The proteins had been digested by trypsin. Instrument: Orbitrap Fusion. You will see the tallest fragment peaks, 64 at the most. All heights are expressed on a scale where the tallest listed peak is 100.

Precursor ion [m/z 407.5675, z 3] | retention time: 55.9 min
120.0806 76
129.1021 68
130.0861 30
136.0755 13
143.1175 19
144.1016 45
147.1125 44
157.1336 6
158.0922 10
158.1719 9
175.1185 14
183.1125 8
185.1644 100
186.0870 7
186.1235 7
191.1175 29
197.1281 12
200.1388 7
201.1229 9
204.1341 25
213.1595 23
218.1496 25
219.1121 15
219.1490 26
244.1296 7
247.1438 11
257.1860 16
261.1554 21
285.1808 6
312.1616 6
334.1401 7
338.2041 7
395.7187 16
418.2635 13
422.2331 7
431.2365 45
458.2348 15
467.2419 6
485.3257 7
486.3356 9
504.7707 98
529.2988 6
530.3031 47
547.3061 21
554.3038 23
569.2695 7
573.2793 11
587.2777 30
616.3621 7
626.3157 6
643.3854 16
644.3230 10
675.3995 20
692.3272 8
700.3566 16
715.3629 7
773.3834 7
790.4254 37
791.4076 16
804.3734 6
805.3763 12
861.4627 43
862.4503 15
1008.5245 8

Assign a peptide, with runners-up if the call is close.
IVFADKETVAK
Est. probability: 99%

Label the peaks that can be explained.
120.0806	F immonium
129.1021	y1-H2O
130.0861	y1-NH3
147.1125	y1
185.1644	a2
191.1175	int(FA-CO)
200.1388	y2-H2O
201.1229	y2-NH3
213.1595	b2
218.1496	y2
219.1121	int(FA)
219.1490	int(VF-CO)
244.1296	int(DK)
247.1438	int(VF)
334.1401	int(FAD)
338.2041	y6 2+
395.7187	y7 2+
418.2635	y4
422.2331	y8-H2O 2+
431.2365	y8 2+
504.7707	y9 2+
529.2988	y5-H2O
547.3061	y5
554.3038	y10 2+
675.3995	y6
790.4254	y7
861.4627	y8
1008.5245	y9

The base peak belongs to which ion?
Peak at m/z 185.1644, assigned a2: the first 2 residues (IV), charge 1+, minus CO.